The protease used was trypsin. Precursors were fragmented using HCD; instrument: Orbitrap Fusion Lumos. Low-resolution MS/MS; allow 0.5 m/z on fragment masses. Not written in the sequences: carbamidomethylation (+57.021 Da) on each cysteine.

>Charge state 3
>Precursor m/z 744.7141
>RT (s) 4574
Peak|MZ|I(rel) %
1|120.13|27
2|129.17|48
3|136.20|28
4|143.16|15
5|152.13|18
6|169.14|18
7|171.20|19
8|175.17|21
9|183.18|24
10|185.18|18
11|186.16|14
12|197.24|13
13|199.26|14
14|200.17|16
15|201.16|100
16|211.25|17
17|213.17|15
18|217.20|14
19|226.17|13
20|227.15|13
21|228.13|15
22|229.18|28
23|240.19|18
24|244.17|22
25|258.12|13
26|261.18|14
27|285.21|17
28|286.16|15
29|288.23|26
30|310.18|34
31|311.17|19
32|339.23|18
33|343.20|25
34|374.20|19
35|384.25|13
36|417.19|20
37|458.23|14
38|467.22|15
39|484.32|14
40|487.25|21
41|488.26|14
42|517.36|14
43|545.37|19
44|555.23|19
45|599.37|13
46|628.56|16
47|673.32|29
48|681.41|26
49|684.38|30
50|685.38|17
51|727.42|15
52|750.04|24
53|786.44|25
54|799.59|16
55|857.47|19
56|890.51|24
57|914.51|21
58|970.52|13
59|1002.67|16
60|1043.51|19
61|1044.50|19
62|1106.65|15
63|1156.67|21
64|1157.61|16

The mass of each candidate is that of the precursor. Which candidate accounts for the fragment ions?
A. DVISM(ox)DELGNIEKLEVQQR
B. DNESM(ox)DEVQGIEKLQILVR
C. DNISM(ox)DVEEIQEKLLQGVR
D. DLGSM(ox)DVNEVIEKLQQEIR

Best fit: D

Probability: 99%
Fragment assignments:
- y1, 175.17
- y2, 288.23
- y3, 417.19
- y4, 545.37
- y5, 673.32
- y6, 786.44
- y7, 914.51
- y8, 1043.51
- y9, 1156.67
- y10++, 628.56
- y12++, 750.04
- y13++, 799.59
- y17++, 1002.67
- b2, 229.18
- a2, 201.16
- a3, 258.12
- y9 M+1, 1157.61